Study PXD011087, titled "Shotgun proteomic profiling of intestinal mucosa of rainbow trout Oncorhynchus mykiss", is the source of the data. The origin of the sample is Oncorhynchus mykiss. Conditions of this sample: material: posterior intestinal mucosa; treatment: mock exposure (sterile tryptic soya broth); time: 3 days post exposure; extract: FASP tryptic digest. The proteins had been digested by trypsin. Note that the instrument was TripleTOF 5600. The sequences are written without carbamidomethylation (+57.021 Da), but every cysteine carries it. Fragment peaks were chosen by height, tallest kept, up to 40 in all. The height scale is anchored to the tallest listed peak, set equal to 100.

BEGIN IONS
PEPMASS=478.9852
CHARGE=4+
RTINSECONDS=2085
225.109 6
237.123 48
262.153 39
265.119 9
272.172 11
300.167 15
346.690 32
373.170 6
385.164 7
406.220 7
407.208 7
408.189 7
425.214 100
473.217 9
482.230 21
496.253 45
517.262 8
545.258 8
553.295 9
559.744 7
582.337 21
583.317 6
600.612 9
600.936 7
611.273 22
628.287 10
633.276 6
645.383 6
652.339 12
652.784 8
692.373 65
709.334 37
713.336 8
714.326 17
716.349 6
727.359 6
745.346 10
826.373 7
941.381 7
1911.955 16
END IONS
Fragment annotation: 262.153 y2 +SR; 425.214 y3 +Y; 496.253 y4 +A; 611.273 y5 +D; 826.373 y7 +TN; 941.381 y8 +D; 600.612 y15+++; 300.167 b2 +LW; 745.346 b6; 709.334 b12++; 473.217 b12+++; 407.208 y3-H2O; 408.189 y3-NH3; 272.172 a2
Matches:
1) LWSDKDVKDTNDAYSR (90%)
PTMs: none
Monoisotopic mass: 1911.8963 Da
Explained intensity: 47%
Bonds covered: 9 of 15
Order not shown by the fragments: S3-D6, V7-K8, T10-N11, S15-R16